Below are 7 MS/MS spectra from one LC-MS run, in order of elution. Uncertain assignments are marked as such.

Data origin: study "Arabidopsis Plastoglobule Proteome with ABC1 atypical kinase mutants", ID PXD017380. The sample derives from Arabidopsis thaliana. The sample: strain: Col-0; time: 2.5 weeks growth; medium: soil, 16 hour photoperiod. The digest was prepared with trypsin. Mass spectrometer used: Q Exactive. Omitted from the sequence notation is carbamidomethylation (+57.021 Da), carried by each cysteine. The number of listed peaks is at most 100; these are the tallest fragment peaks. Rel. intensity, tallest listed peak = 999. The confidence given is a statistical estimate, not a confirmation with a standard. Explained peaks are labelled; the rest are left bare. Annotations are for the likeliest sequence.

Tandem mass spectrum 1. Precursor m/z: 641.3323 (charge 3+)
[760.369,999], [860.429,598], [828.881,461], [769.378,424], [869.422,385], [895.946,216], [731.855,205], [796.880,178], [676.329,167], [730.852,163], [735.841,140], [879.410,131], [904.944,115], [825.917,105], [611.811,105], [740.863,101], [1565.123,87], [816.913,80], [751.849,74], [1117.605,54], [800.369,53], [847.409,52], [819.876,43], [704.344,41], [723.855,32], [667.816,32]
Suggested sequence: unidentified

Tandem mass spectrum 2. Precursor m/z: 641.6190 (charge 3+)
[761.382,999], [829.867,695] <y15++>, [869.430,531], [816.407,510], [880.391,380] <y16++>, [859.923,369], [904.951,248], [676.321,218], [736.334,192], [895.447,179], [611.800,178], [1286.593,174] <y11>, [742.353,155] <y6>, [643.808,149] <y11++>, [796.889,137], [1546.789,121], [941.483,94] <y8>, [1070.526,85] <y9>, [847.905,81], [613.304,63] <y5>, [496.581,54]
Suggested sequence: YTGEGESEEAKEGM[Dioxidation]FVK
Match confidence: very low

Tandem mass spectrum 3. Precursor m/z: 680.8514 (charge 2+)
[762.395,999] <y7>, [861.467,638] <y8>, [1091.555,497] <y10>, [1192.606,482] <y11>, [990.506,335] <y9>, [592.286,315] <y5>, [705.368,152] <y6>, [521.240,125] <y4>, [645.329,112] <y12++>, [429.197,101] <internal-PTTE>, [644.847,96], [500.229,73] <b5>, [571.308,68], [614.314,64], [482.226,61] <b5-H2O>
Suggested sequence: APTTEVGLATACR[Methyl]
Match confidence: fairly high
Intensity explained: 94%
Bonds covered: 9 of 12

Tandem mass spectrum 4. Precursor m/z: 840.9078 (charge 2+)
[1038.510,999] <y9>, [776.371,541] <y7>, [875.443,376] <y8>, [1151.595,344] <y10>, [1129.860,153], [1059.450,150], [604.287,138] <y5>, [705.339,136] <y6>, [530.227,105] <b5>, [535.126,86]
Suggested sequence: ATDNQLYVATCSPAR[Methyl]
Match confidence: very low

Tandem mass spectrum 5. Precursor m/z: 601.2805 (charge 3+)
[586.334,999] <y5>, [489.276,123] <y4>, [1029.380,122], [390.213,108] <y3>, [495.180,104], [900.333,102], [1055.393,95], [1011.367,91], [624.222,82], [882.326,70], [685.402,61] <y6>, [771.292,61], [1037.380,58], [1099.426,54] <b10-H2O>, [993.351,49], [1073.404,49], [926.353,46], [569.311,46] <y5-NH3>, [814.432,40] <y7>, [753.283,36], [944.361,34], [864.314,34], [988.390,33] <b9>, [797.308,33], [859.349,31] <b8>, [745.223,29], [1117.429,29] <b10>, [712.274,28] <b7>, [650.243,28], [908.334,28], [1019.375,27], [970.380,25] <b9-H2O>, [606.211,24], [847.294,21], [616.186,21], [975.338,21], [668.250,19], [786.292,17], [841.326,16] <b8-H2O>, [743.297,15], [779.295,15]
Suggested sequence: GTGITEEFEEVPVQSR with an aluminium ion in place of three protons (+23.958 Da) (unlocalised)
Match confidence: low

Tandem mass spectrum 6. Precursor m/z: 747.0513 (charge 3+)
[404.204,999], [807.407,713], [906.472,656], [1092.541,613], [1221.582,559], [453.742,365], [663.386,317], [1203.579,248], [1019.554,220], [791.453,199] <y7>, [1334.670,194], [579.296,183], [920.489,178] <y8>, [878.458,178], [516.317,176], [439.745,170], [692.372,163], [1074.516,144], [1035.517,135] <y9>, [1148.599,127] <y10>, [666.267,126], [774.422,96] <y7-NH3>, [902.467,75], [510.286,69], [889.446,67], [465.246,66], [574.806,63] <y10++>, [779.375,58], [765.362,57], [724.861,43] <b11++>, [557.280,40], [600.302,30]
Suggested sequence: QKTRMM[Oxidation]WLIDELGVE[Methyl]GFR
Match confidence: very low
Other candidates: QKTRM[Oxidation]MWLIDELGVE[Methyl]GFR, very low; QKTRMMW[Oxidation]LIDELGVE[Methyl]GFR, very low
The fragments leave the site open.

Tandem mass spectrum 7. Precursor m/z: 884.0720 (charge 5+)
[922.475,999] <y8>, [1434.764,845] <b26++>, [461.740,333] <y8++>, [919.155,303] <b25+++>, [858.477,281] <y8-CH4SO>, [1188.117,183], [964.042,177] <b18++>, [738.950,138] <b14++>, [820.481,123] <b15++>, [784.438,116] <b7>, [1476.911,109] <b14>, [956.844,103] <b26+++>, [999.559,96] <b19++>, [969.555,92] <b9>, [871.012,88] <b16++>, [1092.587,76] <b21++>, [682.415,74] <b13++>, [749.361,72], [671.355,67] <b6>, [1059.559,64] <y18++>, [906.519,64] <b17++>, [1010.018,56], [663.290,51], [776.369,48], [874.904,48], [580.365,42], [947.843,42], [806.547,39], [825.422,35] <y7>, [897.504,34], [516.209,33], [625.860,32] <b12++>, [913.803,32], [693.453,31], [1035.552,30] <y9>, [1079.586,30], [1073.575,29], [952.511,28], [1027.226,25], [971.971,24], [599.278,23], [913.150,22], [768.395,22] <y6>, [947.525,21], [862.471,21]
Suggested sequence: GKEGWIIGKPAILLYTADAGENWDRIPLSSQLPGDM[Oxidation]VFIK isolated at M+1
Match confidence: fairly high
Intensity explained: 82%
Bonds covered: 19 of 39